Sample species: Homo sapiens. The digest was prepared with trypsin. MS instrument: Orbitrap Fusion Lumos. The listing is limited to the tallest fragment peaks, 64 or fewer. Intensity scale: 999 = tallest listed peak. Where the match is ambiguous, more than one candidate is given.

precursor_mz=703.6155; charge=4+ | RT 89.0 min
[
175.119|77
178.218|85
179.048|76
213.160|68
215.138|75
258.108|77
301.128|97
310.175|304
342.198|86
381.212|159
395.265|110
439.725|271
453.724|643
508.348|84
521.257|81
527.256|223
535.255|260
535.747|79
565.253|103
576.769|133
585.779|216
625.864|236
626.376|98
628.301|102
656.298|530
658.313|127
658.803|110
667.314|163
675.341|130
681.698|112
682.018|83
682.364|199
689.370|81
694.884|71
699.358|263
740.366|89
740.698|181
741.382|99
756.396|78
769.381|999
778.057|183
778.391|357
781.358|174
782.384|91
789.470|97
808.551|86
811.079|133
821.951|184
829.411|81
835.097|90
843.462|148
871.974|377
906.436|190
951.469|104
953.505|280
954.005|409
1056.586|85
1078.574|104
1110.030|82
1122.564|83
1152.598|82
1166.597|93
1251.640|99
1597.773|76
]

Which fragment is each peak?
{"310.175": "y2+ +YK", "381.212": "y3+ +A", "625.864": "y11++", "871.974": "y15++", "953.505": "y16++ +Y", "681.698": "y17+++ +H", "1078.574": "y18++ +L", "527.256": "b5+", "656.298": "b6+ +E", "769.381": "b7+ +L", "906.436": "b8+ +H", "453.724": "b8++", "535.255": "b9++ +Y", "585.779": "b10++ +T", "667.314": "b11++ +Y", "781.358": "b13++ +LD", "1110.030": "b19++", "740.366": "b19+++", "1166.597": "b20++ +I", "778.057": "b20+++", "811.079": "b21+++ +V", "1251.640": "b22++ +A", "576.769": "b10-H2O++", "658.313": "b11-H2O++", "658.803": "b11-NH3++", "628.301": "a6+", "741.382": "a7+", "699.358": "prec-NH3++++", "213.160": "internal-VI", "301.128": "internal-HY", "740.698": "b19+++ iso1", "778.391": "b20+++ iso1", "954.005": "y16++ iso1"}

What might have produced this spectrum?
SRAPDELHYTYLDTFGRPVIVAYK
ID confidence: 99%

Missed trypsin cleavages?
Cleavage did not occur after R2; the total is 1.

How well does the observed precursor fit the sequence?
Against the calculated m/z of 703.6171, the error is -2.2 ppm.

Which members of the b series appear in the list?
b5, b6, b7, b8, b9, b10, b11, b13, b19, b20, b21 and b22.

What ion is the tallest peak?
mz=769.381; ion=b7+; description=the first 7 residues (SRAPDEL), charge 1+